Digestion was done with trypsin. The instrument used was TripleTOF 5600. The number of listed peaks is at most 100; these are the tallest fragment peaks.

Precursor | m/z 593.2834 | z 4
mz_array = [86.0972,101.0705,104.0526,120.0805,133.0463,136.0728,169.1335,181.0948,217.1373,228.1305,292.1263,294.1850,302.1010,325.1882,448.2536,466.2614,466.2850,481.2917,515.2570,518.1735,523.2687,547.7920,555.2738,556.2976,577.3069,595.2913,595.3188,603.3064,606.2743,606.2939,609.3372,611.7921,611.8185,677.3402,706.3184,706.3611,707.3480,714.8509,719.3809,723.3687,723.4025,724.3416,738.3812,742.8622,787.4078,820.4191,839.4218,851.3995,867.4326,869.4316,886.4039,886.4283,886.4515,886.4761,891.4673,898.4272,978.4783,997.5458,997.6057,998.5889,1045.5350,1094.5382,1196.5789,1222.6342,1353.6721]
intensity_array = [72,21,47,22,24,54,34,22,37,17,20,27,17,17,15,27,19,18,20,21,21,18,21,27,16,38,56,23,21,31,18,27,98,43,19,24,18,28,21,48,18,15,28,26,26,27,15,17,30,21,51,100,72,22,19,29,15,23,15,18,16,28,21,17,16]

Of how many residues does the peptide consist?
Its length is 19 residues.

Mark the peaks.
mz,ion
886.4283,y7+
611.8185,b10++
86.0972,L/I immonium
595.3188,y5+
136.0728,Y immonium
723.3687,y6+
104.0526,M immonium
677.3402,b11++
898.4272,b7+
1094.5382,b9+
294.1850,y2+
466.2614,y4+
742.8622,b12++
706.3611,y6-NH3+
603.3064,b10-NH3++
120.0805,F immonium
101.0705,Q immonium
547.7920,b9++
481.2917,internal QRPV
325.1882,internal PVQ
228.1305,b2+
1222.6342,b10+
577.3069,y5-H2O+
1353.6721,b11+
978.4783,b8-NH3+
448.2536,y4-H2O+
724.3416,b6-H2O+

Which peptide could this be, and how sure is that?
1. INQEEQRPVQMMYQEATFK (confidence 99%)

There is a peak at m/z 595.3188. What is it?
That's y5+ at m/z 595.3188, in other words the last 5 residues (EATFK), charge 1+.

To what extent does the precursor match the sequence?
A theoretical m/z of 593.2859 puts the error at -4.2 ppm.